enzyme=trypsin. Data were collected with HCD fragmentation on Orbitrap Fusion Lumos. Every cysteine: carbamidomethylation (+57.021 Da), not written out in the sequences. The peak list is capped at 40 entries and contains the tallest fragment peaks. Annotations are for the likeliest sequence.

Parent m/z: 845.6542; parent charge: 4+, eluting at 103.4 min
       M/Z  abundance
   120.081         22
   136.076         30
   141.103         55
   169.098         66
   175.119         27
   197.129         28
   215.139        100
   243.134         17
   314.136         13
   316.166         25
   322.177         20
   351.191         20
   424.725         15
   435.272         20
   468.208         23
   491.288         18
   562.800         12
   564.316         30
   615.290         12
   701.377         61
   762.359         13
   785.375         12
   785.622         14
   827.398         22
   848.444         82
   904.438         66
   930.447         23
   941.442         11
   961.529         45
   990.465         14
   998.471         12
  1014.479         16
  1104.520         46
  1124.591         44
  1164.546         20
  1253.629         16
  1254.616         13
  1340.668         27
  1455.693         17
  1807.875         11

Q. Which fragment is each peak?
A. [(120.081, "imm F"), (136.076, "imm Y"), (141.103, "PA-CO internal"), (169.098, "PA internal"), (175.119, "y1"), (215.139, "a2"), (243.134, "b2"), (314.136, "PES internal"), (316.166, "PAF internal"), (322.177, "b3-H2O"), (351.191, "y5^2+"), (424.725, "y6^2+"), (435.272, "y3"), (468.208, "PGPTD internal"), (562.800, "y8^2+"), (564.316, "y4"), (701.377, "y5"), (827.398, "y13^2+"), (848.444, "y6"), (904.438, "y15^2+"), (941.442, "y24^3+"), (961.529, "y7"), (990.465, "y25^3+"), (1104.520, "y19^2+"), (1124.591, "y8"), (1253.629, "y9"), (1340.668, "y10"), (1455.693, "y11"), (1807.875, "y15")]

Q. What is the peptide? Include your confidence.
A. ELPAFSVQYHPESSPGPTDSEYLFHEFIR
Probability correct: 99%

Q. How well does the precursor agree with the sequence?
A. Using the theoretical m/z of 845.6531, one obtains an error of +1.3 ppm.

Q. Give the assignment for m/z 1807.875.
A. What appears at m/z 1807.875 is y15, namely the last 15 residues (PGPTDSEYLFHEFIR), charge 1+.